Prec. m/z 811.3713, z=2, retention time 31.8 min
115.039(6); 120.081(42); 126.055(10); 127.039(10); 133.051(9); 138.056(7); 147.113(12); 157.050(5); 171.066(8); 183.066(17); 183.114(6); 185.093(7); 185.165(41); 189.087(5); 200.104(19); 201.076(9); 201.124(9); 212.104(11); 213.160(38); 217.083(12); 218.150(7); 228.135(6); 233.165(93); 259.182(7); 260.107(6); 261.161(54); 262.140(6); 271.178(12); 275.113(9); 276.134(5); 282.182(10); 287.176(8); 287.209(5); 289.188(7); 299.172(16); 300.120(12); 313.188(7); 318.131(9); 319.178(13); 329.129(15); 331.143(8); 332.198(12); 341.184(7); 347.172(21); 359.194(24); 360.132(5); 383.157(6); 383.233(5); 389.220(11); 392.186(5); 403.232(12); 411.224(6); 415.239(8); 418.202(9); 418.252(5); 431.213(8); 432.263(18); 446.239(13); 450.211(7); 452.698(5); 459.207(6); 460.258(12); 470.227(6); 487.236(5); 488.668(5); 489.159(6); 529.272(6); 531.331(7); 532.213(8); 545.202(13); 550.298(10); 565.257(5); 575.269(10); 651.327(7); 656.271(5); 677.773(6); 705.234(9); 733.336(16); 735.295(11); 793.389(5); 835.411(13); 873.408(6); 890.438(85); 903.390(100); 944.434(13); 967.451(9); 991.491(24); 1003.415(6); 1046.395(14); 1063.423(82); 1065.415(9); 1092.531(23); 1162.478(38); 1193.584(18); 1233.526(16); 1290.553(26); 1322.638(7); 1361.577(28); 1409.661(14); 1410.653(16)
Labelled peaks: 120.081 imm(F), 147.113 y1, 189.087 int. SE-CO, 200.104 int. AGA, 217.083 int. SE, 228.135 int. GAV, 233.165 a2, 260.107 int. VC(+57.02), 261.161 b2, 262.140 y2, 299.172 int. AGAV, 313.188 int. IAGA, 329.129 int. C(+57.02)PA, 331.143 int. AVC(+57.02), 332.198 b3, 341.184 y3-H2O, 359.194 y3, 389.220 b4, 432.263 a5, 460.258 b5, 470.227 y4-H2O, 489.159 int. C(+57.02)PAC(+57.02), 532.213 y9^2+, 545.202 int. PAC(+57.02)SE, 575.269 y5, 735.295 y6, 903.390 y8, 1046.395 y9-NH3, 1063.423 y9, 1233.526 y11, 1290.553 y12, 1361.577 y13
Proposed sequence: FIAGAVC(+57.02)PAC(+57.02)SEPDK
Estimated confidence: 0.99
Modifications: carbamidomethylation on C7 and carbamidomethylation on C10; Elemental formula: C69H108N18O23S2; Monoisotopic mass: 1620.7276 Da; Precursor mass error: +0.3 ppm; Cleavages seen: 11 of 14; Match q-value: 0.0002; Order not fixed by the main ion series: F1-I2, P8-A9, S11-E12
Likely interfering peptide: VLSETTTPNEFNAAK (2+), giving 213.160 b2, 218.150 y2, 289.188 y3, 403.232 y4, 550.298 y5, 793.389 y7, 890.438 y8, 991.491 y9, 1092.531 y10, 1193.584 y11, 1409.661 y13

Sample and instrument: Recorded for this sample: organism: Arabidopsis thaliana; strain: Columbia; material: submerged culture medium; genotype: wild type; medium: B5 liquid medium with 1% sucrose; extract: Lys-C/trypsin digest. Proteins were proteolysed with trypsin. The peptide ions were fragmented by HCD; the mass spectrometer was Q Exactive.